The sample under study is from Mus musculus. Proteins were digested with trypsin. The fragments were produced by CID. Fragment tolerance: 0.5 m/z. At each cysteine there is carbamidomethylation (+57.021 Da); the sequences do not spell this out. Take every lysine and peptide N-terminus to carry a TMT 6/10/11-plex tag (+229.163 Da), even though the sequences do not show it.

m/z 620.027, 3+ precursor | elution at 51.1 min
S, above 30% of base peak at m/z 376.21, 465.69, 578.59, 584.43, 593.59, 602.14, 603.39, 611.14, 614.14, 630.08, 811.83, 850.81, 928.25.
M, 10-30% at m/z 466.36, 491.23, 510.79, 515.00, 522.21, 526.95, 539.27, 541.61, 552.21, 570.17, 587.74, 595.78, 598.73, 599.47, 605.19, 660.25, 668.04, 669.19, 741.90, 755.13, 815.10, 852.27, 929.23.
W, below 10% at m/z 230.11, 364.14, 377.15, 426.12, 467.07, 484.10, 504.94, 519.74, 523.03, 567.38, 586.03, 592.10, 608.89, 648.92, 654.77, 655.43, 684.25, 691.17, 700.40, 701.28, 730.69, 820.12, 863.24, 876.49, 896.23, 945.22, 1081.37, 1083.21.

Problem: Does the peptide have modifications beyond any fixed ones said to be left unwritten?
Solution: Nope.

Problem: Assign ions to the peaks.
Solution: 376.21: y1; 539.27: y2; 668.04: y3; 928.25: y5; 465.69: b4^2; 595.78: b6^2; 660.25: b7^2; 741.90: b8^2; 570.17: y7-H2O^2; 684.25: b2-NH3; 522.21: y6^2 or b5^2; 815.10: y4 or b3; 614.14: precursor-H2O^3; 377.15: y1 M+1; 929.23: y5 M+1

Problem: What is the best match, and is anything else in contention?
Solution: NKNDLFEYK (prob. 0.99)

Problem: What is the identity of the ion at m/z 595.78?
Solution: m/z: 595.78 | Ion: b6^2 | Description: the first 6 residues (NKNDLF), charge 2+

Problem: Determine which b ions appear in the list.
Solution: b4, b6, b7 and b8.

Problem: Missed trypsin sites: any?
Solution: 1; cleavage was missed after K2.